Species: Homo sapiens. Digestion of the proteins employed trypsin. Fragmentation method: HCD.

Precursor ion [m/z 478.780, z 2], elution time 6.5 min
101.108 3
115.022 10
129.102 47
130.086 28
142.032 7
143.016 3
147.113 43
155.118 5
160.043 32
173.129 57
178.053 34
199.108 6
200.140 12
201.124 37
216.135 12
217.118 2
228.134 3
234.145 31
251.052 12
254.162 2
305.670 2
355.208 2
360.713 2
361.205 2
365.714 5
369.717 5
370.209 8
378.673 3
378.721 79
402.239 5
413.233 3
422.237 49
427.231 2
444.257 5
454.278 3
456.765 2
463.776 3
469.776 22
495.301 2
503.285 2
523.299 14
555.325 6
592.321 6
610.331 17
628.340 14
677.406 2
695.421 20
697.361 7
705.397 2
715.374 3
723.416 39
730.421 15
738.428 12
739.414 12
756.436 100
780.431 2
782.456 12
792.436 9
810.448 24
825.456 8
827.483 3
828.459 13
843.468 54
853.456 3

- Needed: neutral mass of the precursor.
  Subtract 1.00728 from the m/z and multiply the result by 2: 955.545 Da.

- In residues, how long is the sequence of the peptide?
  Number of residues: 9.

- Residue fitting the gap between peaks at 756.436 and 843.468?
  Measured gap 87.032 versus residue mass 87.032: a match to serine (S).

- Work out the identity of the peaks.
  - 101.11: immonium K
- 129.10: y(1)-H2O
- 130.09: y(1)-NH3
- 147.11: y(1)
- 173.13: a(2)
- 199.11: int. TP
- 201.12: b(2)
- 216.14: y(2)-H2O
- 217.12: y(2)-NH3
- 234.15: y(2)
- 254.16: int. PR
- 355.21: int. PRT
- 369.72: y(7)-H2O 2+
- 370.21: y(7)-NH3 2+
- 378.72: y(7) 2+
- 402.24: y(4)
- 413.23: y(8)-H2O 2+
- 422.24: y(8) 2+
- 454.28: b(4)
- 469.78: precursor-H2O 2+
- 503.29: y(5)
- 523.30: int. PRTPA
- 555.33: b(5)
- 610.33: int. PRTPAS
- 695.42: a(7)
- 723.42: b(7)
- 738.43: y(7)-H2O
- 739.41: y(7)-NH3
- 756.44: y(7)
- 782.46: a(8)
- 792.44: b(8)-H2O
- 810.45: b(8)
- 825.46: y(8)-H2O
- 843.47: y(8)

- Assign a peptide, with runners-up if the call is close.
  ISPRTPASK
Probability: 0.99

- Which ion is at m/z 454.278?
  m/z 454.278 = b(4); the first 4 residues (ISPR), charge 1+.